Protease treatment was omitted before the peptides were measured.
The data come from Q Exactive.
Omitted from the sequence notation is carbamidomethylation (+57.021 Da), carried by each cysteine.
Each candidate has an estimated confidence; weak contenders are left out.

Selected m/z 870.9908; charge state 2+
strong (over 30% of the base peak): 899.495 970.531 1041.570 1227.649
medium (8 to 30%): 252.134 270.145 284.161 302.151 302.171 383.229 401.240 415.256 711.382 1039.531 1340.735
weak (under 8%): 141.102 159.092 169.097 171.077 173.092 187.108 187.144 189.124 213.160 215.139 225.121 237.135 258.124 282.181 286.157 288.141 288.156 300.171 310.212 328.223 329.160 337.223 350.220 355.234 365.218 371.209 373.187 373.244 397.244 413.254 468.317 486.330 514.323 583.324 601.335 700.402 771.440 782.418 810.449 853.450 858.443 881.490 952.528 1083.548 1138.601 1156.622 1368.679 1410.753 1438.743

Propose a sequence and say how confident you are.
VSTLIWAAPRLQSEVA
Estimated confidence: 99%
Could also be: none

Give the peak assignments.
imm. W 159.092; b2-H2O+ 169.097; b2+ 187.108; internal TL-CO 187.144; y2+ 189.124; internal TL 215.139; internal WA 258.124; b3-H2O+ 270.145; internal STL-H2O 284.161; b3+ 288.156; internal IW 300.171; internal STL 302.171; internal TLI-H2O 310.212; internal TLI 328.223; internal WAA 329.160; internal IWA 371.209; a4+ 373.244; b4-H2O+ 383.229; b4+ 401.240; internal LIW 413.254; internal STLI 415.256; a5+ 486.330; b5+ 514.323; b6+ 700.402; internal PRLQSE 711.382; b7+ 771.440; y8-H2O+ 881.490; y8+ 899.495; y9-H2O+ 952.528; y9+ 970.531; y10+ 1041.570; y11+ 1227.649; y12+ 1340.735

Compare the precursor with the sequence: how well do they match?
+5.8 ppm, based on a calculated m/z of 870.9858.

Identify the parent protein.
IST1 homolog (Ist1, Q9CX00, Mus musculus), residues 100 to 115.